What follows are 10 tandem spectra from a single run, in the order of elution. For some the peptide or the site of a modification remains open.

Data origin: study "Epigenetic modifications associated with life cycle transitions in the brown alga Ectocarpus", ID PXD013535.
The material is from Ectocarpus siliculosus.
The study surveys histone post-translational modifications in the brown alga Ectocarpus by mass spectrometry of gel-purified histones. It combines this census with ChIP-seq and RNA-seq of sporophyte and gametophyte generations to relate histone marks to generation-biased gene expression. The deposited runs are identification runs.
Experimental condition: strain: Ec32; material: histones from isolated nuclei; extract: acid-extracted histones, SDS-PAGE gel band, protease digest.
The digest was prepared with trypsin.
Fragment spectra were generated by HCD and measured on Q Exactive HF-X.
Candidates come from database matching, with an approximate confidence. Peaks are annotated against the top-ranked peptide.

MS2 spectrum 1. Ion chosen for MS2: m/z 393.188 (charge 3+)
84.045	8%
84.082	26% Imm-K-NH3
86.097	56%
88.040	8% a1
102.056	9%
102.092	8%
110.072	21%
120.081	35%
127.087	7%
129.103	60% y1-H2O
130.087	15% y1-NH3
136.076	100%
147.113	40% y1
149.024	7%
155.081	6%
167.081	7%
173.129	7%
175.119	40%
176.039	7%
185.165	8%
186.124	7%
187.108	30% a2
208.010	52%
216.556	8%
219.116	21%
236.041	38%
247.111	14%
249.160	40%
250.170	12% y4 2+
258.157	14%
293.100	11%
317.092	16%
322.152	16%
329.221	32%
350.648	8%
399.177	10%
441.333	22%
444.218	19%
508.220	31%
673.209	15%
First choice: DVM(+15.99)DSDVRPK
Probability correct: 60%
Competing matches: SLSRAGGDGDDK 10%
More than one sequence is compatible with the scan.
Neutral mass: 1176.542 Da

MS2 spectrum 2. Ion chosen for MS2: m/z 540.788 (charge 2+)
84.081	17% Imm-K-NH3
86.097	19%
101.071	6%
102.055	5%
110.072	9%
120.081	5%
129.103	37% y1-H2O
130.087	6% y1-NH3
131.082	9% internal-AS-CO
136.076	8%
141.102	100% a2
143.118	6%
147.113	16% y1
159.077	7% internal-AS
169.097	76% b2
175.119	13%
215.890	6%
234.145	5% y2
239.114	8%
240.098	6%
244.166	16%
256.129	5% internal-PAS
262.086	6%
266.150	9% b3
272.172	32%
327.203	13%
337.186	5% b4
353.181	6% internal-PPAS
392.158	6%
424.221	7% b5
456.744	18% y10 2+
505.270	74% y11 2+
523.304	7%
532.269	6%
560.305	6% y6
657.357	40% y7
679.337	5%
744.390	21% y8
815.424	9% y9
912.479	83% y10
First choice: APPASPPSAASK
Probability correct: 99%
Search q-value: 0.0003; Species: Ectocarpus siliculosus; Neutral mass: 1079.561 Da

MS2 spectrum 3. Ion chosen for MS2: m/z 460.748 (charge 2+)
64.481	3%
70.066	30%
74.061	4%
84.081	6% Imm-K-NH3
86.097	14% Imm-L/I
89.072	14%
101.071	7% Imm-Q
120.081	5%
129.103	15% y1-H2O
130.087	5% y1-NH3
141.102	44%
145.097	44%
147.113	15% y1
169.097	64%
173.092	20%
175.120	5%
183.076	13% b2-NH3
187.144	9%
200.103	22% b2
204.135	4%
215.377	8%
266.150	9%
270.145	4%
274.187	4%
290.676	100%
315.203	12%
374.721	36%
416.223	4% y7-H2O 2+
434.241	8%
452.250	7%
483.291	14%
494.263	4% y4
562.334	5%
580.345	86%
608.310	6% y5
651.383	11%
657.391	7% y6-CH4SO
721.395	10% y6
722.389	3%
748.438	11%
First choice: AQLNSM(+15.99)IK
Probability correct: 90%
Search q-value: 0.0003; Species: Ectocarpus siliculosus; Neutral mass: 919.481 Da
Probable co-eluting peptide: TAPAPPAPAK, 2+, precursor 460.76. Ions: 173.09 b2, 270.15 b3, 315.20 y3, 483.29 y5, 580.35 y6, 651.38 y7, 748.44 y8

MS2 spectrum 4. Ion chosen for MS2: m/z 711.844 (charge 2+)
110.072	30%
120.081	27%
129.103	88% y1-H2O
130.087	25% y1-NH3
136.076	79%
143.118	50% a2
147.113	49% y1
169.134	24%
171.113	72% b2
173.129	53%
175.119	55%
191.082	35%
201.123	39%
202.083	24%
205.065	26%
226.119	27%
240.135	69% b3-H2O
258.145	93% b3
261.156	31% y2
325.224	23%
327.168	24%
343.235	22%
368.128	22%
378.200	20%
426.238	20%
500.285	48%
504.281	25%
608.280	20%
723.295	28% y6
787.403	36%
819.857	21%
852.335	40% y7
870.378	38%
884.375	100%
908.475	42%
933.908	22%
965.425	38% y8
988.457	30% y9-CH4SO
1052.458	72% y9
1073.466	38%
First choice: IGSLSLEDM(+15.99)AENK
Probability correct: 99%
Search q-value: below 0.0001; Species: Ectocarpus siliculosus; Neutral mass: 1421.673 Da

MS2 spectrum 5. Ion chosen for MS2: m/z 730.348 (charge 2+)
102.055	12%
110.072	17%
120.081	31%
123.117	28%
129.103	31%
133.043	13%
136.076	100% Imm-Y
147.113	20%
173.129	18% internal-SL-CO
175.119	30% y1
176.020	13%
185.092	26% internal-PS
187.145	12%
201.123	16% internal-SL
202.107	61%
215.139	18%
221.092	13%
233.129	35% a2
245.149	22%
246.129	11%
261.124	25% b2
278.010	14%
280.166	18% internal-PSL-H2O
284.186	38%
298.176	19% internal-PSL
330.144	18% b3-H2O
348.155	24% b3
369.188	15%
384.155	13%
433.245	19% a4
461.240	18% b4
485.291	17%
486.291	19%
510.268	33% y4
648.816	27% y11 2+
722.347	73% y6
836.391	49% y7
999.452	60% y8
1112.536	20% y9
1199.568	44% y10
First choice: YPSLYNPDAYTR
Probability correct: 99%
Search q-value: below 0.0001; Species: Ectocarpus siliculosus; Neutral mass: 1458.681 Da

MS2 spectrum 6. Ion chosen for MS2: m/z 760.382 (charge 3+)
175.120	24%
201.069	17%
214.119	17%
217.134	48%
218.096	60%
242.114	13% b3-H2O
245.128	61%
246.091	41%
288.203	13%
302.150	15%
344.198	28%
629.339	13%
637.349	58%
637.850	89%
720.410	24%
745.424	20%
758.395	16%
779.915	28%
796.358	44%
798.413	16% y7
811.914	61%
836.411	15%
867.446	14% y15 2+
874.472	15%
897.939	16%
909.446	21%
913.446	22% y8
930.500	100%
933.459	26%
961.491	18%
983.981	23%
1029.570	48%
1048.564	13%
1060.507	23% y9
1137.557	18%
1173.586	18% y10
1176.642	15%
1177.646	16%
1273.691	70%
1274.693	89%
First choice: GTTGTQATFLQLFDGDHDKVK
Probability correct: 90%
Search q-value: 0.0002; Species: Ectocarpus siliculosus; Neutral mass: 2278.124 Da

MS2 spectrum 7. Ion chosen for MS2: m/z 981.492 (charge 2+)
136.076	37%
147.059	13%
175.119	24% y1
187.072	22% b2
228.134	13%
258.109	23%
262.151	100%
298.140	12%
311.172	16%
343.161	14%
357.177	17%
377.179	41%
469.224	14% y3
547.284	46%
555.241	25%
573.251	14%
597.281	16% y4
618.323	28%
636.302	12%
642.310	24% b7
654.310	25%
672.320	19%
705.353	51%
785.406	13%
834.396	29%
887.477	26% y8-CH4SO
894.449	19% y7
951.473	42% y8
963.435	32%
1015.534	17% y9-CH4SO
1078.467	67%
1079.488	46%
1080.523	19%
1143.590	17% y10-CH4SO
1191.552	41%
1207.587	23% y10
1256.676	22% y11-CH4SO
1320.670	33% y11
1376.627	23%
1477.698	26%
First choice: GELDAGVLQQGPSLQFM(+15.99)R
Probability correct: 90%
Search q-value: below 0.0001; Species: Ectocarpus siliculosus; Neutral mass: 1960.969 Da

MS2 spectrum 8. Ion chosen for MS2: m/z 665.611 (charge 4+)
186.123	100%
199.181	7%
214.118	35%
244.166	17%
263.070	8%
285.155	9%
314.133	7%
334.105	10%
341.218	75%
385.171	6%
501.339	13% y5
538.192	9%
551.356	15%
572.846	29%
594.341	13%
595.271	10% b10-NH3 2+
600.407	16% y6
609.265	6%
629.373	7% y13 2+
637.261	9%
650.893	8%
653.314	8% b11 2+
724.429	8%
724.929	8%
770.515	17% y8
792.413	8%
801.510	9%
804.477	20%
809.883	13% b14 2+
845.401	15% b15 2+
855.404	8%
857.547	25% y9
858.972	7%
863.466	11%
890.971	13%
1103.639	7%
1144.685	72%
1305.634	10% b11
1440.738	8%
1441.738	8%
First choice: YEKDADKLDQVPSEALSGLVALGLK
Probability correct: 90%
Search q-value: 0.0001; Species: Ectocarpus siliculosus; Neutral mass: 2658.415 Da
Probable co-eluting peptide: NVADM(+15.99)FGVPFVHLPIPPK, 3+, precursor 665.36. Ions: 214.12 b2, 244.17 y2, 285.16 b3, 341.22 y3, 551.36 y5, 1144.69 y10

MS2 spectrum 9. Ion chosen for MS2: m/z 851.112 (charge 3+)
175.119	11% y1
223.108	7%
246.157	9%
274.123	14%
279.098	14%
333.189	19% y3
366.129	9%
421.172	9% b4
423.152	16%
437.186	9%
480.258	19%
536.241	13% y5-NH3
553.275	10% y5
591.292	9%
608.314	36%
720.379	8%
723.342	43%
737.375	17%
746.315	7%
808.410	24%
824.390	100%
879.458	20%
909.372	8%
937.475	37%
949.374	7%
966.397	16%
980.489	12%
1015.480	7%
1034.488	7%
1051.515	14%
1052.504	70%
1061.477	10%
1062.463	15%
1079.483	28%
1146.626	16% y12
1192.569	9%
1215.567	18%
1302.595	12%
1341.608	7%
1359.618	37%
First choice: TGFDIDFPAIAKEPAVAAAIGYTGR
Probability correct: 90%
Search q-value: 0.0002; Species: Ectocarpus siliculosus; Neutral mass: 2550.314 Da

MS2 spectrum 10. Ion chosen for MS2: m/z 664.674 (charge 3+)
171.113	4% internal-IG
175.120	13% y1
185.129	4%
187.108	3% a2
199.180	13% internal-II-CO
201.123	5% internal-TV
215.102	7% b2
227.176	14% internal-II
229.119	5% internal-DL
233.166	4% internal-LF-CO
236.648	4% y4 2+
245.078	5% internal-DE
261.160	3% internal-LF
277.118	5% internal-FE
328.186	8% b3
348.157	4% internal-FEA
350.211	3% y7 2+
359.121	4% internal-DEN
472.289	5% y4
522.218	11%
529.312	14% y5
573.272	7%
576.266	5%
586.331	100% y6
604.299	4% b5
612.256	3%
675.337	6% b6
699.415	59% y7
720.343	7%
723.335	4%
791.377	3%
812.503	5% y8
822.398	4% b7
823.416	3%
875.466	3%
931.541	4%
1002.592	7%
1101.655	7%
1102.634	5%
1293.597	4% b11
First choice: VDLFEAFDENIIGGPTVR
Probability correct: 99%
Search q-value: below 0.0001; Species: Ectocarpus siliculosus; Neutral mass: 1991.000 Da